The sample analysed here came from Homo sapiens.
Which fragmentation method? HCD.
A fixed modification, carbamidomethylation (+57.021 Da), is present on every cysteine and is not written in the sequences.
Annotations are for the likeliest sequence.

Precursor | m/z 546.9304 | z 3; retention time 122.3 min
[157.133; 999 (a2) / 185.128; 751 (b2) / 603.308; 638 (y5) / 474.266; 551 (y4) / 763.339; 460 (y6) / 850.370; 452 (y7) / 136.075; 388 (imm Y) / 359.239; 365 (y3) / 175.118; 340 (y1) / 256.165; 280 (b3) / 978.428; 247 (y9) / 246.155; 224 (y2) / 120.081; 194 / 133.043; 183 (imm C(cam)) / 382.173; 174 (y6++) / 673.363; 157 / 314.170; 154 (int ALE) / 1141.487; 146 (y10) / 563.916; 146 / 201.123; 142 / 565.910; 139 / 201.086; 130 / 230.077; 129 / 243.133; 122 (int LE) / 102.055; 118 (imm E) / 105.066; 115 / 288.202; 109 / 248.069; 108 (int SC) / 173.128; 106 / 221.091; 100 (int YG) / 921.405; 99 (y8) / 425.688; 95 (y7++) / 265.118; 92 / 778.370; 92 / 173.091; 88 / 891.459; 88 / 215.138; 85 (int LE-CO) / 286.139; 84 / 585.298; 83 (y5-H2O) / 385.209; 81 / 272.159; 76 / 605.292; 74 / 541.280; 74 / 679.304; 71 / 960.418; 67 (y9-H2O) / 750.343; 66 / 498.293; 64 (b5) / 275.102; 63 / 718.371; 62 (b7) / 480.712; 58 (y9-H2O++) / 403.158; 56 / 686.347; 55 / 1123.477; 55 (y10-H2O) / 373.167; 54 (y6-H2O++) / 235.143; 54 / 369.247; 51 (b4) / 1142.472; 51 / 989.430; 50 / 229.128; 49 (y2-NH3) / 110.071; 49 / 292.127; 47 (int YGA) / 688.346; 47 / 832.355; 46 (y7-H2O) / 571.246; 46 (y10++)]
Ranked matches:
1. ALALEYGASCEDIAR (confident)
Modified residues: only the fixed ones
Molecular formula: C69H111N19O25S
Calculated mass: 1637.7719 Da
Intensity explained: 74%
Bond coverage: 13 of 14
Protein match: Dihydrolipoyl dehydrogenase, mitochondrial (DLD, P09622)
Location: 468-482
Taxon: Homo sapiens